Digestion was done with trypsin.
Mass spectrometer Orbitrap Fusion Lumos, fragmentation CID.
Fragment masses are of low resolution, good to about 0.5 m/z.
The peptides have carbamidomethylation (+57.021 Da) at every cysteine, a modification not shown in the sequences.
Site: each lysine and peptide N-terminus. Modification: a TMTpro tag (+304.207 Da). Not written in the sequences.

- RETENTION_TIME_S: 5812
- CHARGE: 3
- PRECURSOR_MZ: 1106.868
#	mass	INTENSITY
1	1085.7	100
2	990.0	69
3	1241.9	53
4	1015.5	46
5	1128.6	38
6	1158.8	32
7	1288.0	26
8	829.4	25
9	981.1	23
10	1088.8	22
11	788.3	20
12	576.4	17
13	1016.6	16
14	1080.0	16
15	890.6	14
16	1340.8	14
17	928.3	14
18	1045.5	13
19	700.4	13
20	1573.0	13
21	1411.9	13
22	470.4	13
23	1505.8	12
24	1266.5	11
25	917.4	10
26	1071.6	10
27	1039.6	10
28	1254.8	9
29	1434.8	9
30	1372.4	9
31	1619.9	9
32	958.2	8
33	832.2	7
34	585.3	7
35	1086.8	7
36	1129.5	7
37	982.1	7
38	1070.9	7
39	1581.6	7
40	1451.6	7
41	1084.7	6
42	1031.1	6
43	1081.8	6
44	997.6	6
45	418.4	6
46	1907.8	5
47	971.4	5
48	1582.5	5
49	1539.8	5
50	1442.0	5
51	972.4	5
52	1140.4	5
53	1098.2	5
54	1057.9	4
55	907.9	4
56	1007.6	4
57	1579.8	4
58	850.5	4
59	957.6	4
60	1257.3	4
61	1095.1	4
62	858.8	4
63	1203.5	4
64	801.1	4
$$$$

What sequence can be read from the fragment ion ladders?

A neutral mass of 3317.582 Da follows from the precursor at m/z 1106.868 with charge 3+.

Stepping through the y ions from the C-terminus, beginning from water plus a proton (19.018):
y ion 470.4: +451.4 = a gap (residues unknown)
y ion 585.3: +114.9 = D
y ion 700.4: +115.1 = D
y ion 829.4: +129.0 = E
y ion 928.3: +98.9 = V
y ion 1015.5: +87.2 = S
y ion 1128.6: +113.1 = L/I
y ion 1241.9: +113.3 = L/I
y ion 1340.8: +98.9 = V
y ion 1411.9: +71.1 = A
y ion 1539.8: +127.9 = Q
Difference between MH+ and the last y ion: 1778.8 = a gap (residues unknown)

Beginning at a proton (1.007), read the b ions from the N-terminus:
b1 418.4: +417.4 = L/I with the terminal +304.21
b3 576.4: +158.0 = a gap that may be A + S, or G + T (this step gives no order)
b5 788.3: +211.9 = a gap that may be D + P, or L/I + V (this step gives no order)
b6 917.4: +129.1 = E
b7 1045.5: +128.1 = Q
b8 1158.8: +113.3 = L/I
b9 1288.0: +129.2 = E
b10 1434.8: +146.8 = a gap consistent with F, or M(+15.99)
b11 1505.8: +71.0 = A
b12 1619.9: +114.1 = N
b14 1907.8: +287.9 = a gap that may be C(+57.02) + Q (this step gives no order)

Joining the ladders at b 1619.9 and y 1539.8: 159.9 = C(+57.02)

Combined: L(158.0 Da)(211.9 Da)EQLE(146.8 Da)ANCQAVLLSVEDD(451.4 Da). These steps give only the mass of each gap. I and L are not distinguished.

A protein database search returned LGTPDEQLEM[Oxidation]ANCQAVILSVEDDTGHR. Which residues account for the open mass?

GT weighs 158.069, for the gap of 158.0.
PD weighs 212.080, for the gap of 211.9.
M[Oxidation] weighs 147.035, for the gap of 146.8.
TGHR weighs 451.229, for the gap of 451.4.
Whole peptide: calculated 3317.583 Da, measured 3317.582.

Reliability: 0.99
Ion assignments: 990.0 b15^2, 1241.9 y11, 1015.5 y9, 1128.6 y10, 1158.8 b8, 1288.0 b9, 829.4 y7, 981.1 b15-18^2, 788.3 b5, 576.4 b3, 890.6 b13^2, 1340.8 y12, 928.3 y8, 1045.5 b7, 700.4 y6, 1573.0 b26^2, 1411.9 y13, 470.4 y4, 1505.8 b11, 1266.5 y22^2, 917.4 b6, 1039.6 b16^2, 1434.8 b10, 1372.4 y24^2, 1619.9 b12, 585.3 y5, 1129.5 y10+i, 1451.6 y26^2, 997.6 y9-18, 418.4 b1, 1907.8 b14, 1539.8 y14, 1007.6 y18-18^2, 850.5 y15^2, 1257.3 y22-18^2